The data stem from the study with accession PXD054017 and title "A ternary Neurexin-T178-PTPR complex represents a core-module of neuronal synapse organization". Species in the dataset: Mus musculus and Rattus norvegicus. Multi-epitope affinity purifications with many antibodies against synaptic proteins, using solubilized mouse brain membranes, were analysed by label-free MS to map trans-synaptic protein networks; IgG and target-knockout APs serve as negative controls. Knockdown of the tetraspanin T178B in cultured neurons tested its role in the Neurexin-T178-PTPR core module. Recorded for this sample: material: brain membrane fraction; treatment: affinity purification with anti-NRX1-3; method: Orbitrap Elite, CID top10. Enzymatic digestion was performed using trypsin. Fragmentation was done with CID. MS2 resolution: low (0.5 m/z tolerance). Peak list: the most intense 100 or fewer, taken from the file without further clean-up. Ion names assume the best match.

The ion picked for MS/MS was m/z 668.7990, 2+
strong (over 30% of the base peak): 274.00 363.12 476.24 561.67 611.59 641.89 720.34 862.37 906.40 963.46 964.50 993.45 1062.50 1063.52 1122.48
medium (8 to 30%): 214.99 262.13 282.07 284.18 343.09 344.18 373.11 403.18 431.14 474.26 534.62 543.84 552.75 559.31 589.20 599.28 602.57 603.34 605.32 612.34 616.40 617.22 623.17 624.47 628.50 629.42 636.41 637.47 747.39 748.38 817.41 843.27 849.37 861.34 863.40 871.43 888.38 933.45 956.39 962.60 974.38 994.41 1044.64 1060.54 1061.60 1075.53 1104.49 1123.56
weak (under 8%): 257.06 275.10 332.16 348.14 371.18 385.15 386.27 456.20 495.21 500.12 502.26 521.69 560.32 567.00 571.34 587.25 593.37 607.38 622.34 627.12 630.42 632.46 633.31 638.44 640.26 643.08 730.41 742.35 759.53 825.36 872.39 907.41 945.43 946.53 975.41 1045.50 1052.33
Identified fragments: 214.99 = b2, 262.13 = y2, 344.18 = b3, 363.12 = y3, 403.18 = a4, 431.14 = b4, 476.24 = y4, 561.67 = y10++, 587.25 = y5-H2O, 589.20 = a6, 599.28 = b6-H2O, 605.32 = y5, 611.59 = y11++, 617.22 = b6, 720.34 = y6, 843.27 = b8-H2O, 849.37 = y7, 861.34 = b8, 888.38 = y8-H2O, 906.40 = y8, 907.41 = y8 M+1, 956.39 = b9-H2O, 974.38 = b9, 993.45 = y9, 994.41 = y9 M+1, 1075.53 = b10, 1104.49 = y10-H2O, 1122.48 = y10, 1123.56 = y10 M+1
Possible identities:
- N(+0.98)VESGEDELTSR (fairly confident)
Formula: C52H85N15O26 | Calculated monoisotopic mass: 1335.5790 Da | Mass error: +3.3 ppm | Explained intensity: 42% | Backbone bonds with an ion: 10 of 11 | Source protein: Serine/threonine-protein phosphatase PGAM5, mitochondrial (Pgam5, Q8BX10) | Location: 76-87 | Protein's organism: Mus musculus | Residues the ladder does not order: S11-R12